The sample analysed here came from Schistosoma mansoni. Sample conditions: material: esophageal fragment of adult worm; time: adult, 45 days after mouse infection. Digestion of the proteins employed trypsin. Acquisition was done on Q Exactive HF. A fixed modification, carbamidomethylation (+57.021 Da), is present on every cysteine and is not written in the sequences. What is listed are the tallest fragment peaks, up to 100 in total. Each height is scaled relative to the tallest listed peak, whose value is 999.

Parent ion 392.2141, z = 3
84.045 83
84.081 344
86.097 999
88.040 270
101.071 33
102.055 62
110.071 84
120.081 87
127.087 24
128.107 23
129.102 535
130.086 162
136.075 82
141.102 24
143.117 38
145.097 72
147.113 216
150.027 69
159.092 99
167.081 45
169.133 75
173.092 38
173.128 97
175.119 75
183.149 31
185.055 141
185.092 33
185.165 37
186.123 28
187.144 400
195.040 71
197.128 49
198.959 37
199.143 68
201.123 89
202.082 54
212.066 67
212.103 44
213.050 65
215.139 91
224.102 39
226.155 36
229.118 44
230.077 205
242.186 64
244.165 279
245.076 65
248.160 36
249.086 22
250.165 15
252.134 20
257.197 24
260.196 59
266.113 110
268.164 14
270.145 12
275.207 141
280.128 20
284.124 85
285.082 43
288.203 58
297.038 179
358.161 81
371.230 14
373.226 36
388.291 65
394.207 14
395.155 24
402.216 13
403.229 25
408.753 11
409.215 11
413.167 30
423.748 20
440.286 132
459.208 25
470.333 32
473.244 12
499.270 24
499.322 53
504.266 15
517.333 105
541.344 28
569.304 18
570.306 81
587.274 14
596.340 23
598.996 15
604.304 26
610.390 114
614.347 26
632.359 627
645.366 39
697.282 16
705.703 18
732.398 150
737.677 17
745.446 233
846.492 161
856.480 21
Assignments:
| m/z | ion |
|---|---|
| 147.113 | y1 +K |
| 275.207 | y2 +K |
| 388.291 | y3 +I |
| 517.333 | y4 +E |
| 632.359 | y5 +D |
| 745.446 | y6 +L |
| 373.226 | y6++ |
| 846.492 | y7 +T |
| 423.748 | y7++ |
| 230.077 | b2 +DN |
| 129.102 | y1-H2O |
| 130.086 | y1-NH3 |
| 257.197 | y2-H2O |
| 499.322 | y4-H2O |
| 250.165 | y4-H2O++ |
| 614.347 | y5-H2O |
| 212.066 | b2-H2O |
| 213.050 | b2-NH3 |
| 413.167 | b4-NH3 |
| 88.040 | a1 |
| 202.082 | a2 |
| 358.161 | int(LDE) |
| 371.230 | int(EIK) |
| 459.208 | int(TLDE) |
| 84.045 | immonium E-H2O |
| 84.081 | immonium K-NH3 |
| 86.097 | immonium L/I |
| 102.055 | immonium E |
Rank 1: DNVTLDEIKK, high, 99%
Formula: C50H87N13O19
Theoretical neutral mass: 1173.6241 Da
Matched intensity: 53%
Cleavages seen: 8 of 9
Precursor neutral mass: 1173.620 Da